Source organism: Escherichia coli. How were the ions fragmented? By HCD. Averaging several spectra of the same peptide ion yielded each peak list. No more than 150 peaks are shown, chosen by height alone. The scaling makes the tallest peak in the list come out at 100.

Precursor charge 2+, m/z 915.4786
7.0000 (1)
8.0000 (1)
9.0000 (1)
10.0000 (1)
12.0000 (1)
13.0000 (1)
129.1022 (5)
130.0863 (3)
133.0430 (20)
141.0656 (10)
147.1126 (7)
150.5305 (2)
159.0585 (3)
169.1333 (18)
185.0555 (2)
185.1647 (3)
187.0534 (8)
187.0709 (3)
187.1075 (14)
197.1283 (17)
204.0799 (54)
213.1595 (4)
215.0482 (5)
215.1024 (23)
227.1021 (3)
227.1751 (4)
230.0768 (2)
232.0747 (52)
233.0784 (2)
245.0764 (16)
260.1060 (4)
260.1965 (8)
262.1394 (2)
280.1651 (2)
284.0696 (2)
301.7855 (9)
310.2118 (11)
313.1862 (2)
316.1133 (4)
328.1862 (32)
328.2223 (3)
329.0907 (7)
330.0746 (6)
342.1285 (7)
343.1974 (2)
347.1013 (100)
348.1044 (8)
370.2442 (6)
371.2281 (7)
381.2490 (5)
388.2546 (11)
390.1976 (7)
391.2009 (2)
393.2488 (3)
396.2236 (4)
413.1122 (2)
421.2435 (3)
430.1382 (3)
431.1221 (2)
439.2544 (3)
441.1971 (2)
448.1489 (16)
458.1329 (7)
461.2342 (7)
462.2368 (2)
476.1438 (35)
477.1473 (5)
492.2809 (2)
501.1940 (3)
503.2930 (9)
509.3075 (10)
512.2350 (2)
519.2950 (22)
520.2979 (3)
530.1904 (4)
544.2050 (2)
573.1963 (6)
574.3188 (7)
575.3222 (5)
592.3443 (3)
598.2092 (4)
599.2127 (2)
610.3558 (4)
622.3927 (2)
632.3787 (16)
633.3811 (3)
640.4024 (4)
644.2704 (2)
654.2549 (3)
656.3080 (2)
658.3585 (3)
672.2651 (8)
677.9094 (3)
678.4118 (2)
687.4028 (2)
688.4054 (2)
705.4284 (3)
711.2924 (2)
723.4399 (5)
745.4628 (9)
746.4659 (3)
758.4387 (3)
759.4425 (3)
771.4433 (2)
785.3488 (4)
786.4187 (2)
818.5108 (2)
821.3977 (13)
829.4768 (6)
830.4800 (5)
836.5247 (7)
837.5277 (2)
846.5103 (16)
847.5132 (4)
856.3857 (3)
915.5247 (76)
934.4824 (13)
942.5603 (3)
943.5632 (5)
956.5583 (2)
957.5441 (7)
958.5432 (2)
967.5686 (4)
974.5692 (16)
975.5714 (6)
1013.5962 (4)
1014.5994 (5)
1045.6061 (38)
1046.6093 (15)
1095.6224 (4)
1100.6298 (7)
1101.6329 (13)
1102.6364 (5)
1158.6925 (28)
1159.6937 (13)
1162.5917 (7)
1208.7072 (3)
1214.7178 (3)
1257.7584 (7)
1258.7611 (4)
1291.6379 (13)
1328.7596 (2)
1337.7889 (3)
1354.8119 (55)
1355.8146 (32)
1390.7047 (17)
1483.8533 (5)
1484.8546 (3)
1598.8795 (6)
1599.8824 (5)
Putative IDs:
1. C[+57.0215]ADEPVLAQTLLMQLK (99%)
Modifications: carbamidomethylation on C1 | Calculated mass: 1828.9427 Da | Backbone bonds with an ion: 14 of 15
Marked peaks:
mz,ion
129.1022,y1-H2O
130.0863,y1-NH3
133.0430,a1
147.1126,y1
169.1333,int(PV-CO)
185.1647,int(VL-CO)
187.0709,int(AD)
197.1283,int(PV)
204.0799,a2
213.1595,int(VL)
227.1021,int(EP)
227.1751,int(LL)
232.0747,b2
233.0784,b2 M+1
245.0764,int(DE)
260.1060,int(MQ)
260.1965,y2
310.2118,int(PVL)
313.1862,int(LAQ)
316.1133,int(ADE)
328.2223,int(TLL)
329.0907,b3-H2O
342.1285,int(DEP)
343.1974,int(QTL)
347.1013,b3
348.1044,b3 M+1
370.2442,y3-H2O
371.2281,y3-NH3
381.2490,int(PVLA)
388.2546,y3
439.2544,int(EPVL)
441.1971,int(DEPV)
448.1489,a4
458.1329,b4-H2O
476.1438,b4
477.1473,b4 M+1
509.3075,int(PVLAQ)
519.2950,y4
520.2979,y4 M+1
573.1963,b5
610.3558,int(PVLAQT)
632.3787,y5
633.3811,y5 M+1
644.2704,a6
654.2549,b6-H2O
672.2651,b6
677.9094,y12^2
678.4118,y12^2 M+1
745.4628,y6
746.4659,y6 M+1
785.3488,b7
829.4768,y7-NH3
830.4800,y7-NH3 M+1
846.5103,y7
847.5132,y7 M+1
856.3857,b8
956.5583,y8-H2O
957.5441,y8-NH3
958.5432,y8-NH3 M+1
974.5692,y8
975.5714,y8 M+1
1045.6061,y9
1046.6093,y9 M+1
1158.6925,y10
1159.6937,y10 M+1
1257.7584,y11
1258.7611,y11 M+1
1337.7889,y12-NH3
1354.8119,y12
1355.8146,y12 M+1
1483.8533,y13
1484.8546,y13 M+1
1598.8795,y14
1599.8824,y14 M+1